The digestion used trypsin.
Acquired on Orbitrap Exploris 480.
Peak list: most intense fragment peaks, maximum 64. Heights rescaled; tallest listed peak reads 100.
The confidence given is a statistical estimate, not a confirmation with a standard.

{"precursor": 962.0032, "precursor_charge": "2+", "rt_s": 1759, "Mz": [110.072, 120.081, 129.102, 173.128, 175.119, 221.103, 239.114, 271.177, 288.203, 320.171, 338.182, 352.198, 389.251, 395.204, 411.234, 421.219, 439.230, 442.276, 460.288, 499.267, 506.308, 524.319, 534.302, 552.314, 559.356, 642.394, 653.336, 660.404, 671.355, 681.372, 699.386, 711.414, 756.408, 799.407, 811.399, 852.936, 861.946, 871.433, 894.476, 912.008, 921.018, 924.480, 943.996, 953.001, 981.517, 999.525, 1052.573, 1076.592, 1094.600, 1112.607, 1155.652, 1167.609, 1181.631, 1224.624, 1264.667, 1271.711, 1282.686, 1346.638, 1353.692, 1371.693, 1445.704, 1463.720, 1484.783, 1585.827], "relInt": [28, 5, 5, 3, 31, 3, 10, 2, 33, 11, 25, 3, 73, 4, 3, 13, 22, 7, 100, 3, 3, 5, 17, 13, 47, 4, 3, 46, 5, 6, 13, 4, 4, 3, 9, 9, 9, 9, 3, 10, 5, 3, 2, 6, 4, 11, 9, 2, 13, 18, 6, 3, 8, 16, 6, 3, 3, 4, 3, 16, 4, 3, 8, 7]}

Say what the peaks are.
y4	460.288
y3	389.251
y5	559.356
y6	660.404
y2	288.203
y1	175.119
imm(H)	110.072
b3	338.182
b4	439.230
b10	1112.607
b5-H2O	534.302
y11	1224.624
y12	1371.693
b5	552.314
b10-H2O	1094.600
b4-H2O	421.219
b6	699.386
b3-H2O	320.171
b9	999.525
HT internal	239.114
b8	871.433
y15-H2O++	852.936
y7	811.399
y9	1052.573
y15++	861.946
y13	1484.783
y14	1585.827
y4-H2O	442.276
b6-H2O	681.372
p-H2O++	953.001
imm(F)	120.081
a5	524.319
b13-H2O	1445.704
b12-H2O	1346.638
y6-H2O	642.394
b7	756.408
b9-H2O	981.517
b13	1463.720
y10	1167.609
LHT internal	352.198
HT-H2O internal	221.103
HTLF internal	499.267
y12-H2O	1353.692
a2	173.128
y8	924.480
a4	411.234
y2-NH3	271.177

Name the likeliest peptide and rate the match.
SLHTLFGDKLC(+47.98)TVATLR (prob. 90%)

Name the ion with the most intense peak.
The peak at m/z 460.288 is the ion y4, which here means the last 4 residues (ATLR), charge 1+.

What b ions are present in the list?
b3, b4, b5, b6, b7, b8, b9, b10 and b13.